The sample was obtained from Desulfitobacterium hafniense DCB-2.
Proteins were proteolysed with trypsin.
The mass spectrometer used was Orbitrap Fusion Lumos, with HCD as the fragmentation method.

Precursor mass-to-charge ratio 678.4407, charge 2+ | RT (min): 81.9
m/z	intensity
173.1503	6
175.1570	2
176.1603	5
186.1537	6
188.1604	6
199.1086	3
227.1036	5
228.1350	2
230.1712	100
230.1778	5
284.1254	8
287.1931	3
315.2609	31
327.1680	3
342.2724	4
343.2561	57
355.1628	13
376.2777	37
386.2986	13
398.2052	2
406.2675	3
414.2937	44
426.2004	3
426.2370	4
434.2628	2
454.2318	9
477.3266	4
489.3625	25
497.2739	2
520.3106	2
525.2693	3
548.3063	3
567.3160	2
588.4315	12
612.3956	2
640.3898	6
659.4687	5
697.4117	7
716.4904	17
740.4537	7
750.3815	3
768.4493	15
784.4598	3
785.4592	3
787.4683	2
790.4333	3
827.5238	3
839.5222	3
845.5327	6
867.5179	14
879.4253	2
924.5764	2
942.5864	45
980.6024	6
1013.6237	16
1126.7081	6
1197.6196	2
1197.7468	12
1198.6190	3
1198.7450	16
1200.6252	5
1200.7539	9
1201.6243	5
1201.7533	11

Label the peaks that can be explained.
ion	m/z
internal PE-28	199.1086
internal PE	227.1036
internal GAV	228.1350
cleaved tag	230.1712
internal PEG	284.1254
a1	315.2609
b1	343.2561
internal APEG	355.1628
y1	376.2777
a2	386.2986
b2	414.2937
internal PEGAV	454.2318
y2	489.3625
internal PEGAVI	567.3160
y3	588.4315
a4	612.3956
b4	640.3898
y4	659.4687
b5	697.4117
y5	716.4904
a6	740.4537
b6	768.4493
y6-18	827.5238
a7	839.5222
y6	845.5327
b7	867.5179
y7-18	924.5764
y7	942.5864
b8	980.6024
y8	1013.6237

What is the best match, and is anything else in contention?
(tmt)-LAPEGAVIK(tmt)
Chance of being right: 99%
Competing matches: none

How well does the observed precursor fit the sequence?
The calculated value is m/z 678.4368, and the resulting error is +5.8 ppm.

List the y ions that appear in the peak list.
y1, y2, y3, y4, y5, y6, y7 and y8.

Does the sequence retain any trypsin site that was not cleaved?
No missed cleavages.